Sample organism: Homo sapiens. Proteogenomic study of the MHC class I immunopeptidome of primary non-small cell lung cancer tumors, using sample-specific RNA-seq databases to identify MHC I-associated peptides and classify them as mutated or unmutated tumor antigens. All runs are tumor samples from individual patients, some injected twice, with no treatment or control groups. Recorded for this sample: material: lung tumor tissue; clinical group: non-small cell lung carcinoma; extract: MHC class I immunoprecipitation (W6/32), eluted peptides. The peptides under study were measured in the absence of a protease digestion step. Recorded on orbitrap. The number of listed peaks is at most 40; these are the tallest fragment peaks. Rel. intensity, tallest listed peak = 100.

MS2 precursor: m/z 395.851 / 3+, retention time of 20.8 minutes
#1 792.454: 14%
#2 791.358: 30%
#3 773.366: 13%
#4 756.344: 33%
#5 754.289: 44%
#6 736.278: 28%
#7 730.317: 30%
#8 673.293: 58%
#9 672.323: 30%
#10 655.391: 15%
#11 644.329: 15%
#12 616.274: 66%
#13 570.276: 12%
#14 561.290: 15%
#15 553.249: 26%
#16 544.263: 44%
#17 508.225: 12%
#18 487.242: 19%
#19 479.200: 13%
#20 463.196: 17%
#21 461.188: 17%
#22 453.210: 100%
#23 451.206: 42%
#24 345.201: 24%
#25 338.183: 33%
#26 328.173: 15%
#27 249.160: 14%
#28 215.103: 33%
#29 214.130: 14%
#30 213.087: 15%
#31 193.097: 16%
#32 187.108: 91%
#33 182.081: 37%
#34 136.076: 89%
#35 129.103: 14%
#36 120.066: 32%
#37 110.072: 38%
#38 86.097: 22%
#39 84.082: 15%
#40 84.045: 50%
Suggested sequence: GRNQGGYDRY
Estimated probability: 99%
Calculated monoisotopic mass: 1184.5323 Da
Explained intensity: 43%
Cleavages seen: 8 of 9
Protein: RNA-binding protein 3 (RBM3, P98179)
Location: 137-146
Protein's organism: Homo sapiens
Measured neutral mass: 1184.531 Da
Order not shown by the fragments: G1-R2
Fragment matches: immonium Q-17 at 84.045, immonium Y at 136.076, y1 at 182.081, b2 at 214.130, b3 at 328.173, y2 at 338.183, y3 at 453.210, b6-17 at 553.249, b6 at 570.276, y4 at 616.274, y5 at 673.293, y6 at 730.317